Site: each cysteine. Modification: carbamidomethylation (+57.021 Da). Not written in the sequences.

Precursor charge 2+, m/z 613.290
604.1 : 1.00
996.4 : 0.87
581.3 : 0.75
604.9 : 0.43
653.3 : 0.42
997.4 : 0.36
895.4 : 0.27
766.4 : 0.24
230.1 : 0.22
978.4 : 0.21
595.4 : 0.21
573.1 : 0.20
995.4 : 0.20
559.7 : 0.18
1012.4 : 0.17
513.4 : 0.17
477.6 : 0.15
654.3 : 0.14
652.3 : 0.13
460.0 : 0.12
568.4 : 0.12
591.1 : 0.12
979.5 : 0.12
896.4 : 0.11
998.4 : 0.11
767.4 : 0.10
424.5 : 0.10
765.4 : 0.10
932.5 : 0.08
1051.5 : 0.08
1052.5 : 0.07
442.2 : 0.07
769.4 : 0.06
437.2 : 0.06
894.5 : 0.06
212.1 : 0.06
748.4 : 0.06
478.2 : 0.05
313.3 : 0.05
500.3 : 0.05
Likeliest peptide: TKTEISEM(+15.99)N(+0.98)R [almost certain]
Modifications: oxidation on M8 and deamidation on N9 | Elemental formula: C48H84N14O21S | Monoisotopic mass: 1224.5656 Da | Explained intensity: 55% | Bonds covered: 6 of 9 | Organism: Homo sapiens | Order taken from the database: T1-K2, S6-E7, M8-N9
Assignments:
b2-H2O: 212.1
b2: 230.1
b3-H2O: 313.3
y3: 437.2
b4-H2O: 442.2
precursor-H2O(2+): 604.1
y5: 653.3
y5 isotope: 654.3
y6-H2O: 748.4
y6: 766.4
y6 isotope: 767.4
y7: 895.4
y7 isotope: 896.4
y8-H2O: 978.4
y8-H2O isotope: 979.5
y8: 996.4
y8 isotope: 997.4
b9: 1051.5

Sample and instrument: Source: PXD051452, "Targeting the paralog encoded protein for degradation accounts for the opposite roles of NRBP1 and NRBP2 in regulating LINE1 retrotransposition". Taxon: Homo sapiens. Experimental condition: strain: MCF-7; material: cells; extract: immunoprecipitate, in-gel trypsin digest. The digestion used trypsin. Fragment m/z values are accurate only to about 0.5.